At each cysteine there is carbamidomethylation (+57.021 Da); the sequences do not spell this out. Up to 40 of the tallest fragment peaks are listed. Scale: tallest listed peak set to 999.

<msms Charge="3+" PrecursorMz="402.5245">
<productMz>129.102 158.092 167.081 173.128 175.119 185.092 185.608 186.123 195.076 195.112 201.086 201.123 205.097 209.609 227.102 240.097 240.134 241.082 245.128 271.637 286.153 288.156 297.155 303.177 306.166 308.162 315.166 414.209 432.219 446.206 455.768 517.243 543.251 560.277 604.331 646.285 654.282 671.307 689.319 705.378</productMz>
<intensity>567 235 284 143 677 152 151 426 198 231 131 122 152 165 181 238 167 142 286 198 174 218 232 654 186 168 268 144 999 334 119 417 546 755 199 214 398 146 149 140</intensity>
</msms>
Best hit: GKEMAEQEQR (confident, 99%)
Formula: C47H80N16O19S
Precursor error: +0.9 ppm
Explained intensity: 59%
Backbone bonds with an ion: 8 of 9
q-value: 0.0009
Measured neutral mass: 1204.552 Da
Identified fragments: y1-NH3+ 158.092, y1+ 175.119, b2+ 186.123, AE internal 201.086, y4-H2O++ 271.637, y2-NH3+ 286.153, b3-H2O+ 297.155, y2+ 303.177, b3+ 315.166, y3-H2O+ 414.209, y3+ 432.219, b4+ 446.206, b5+ 517.243, y4-NH3+ 543.251, y4+ 560.277, b6+ 646.285, y5-H2O+ 671.307, y5+ 689.319

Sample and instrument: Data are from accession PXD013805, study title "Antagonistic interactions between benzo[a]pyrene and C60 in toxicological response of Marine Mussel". Biological source: Mytilus galloprovincialis. Protease for the digest: trypsin. The experiment used LTQ Orbitrap Velos as its mass spectrometer.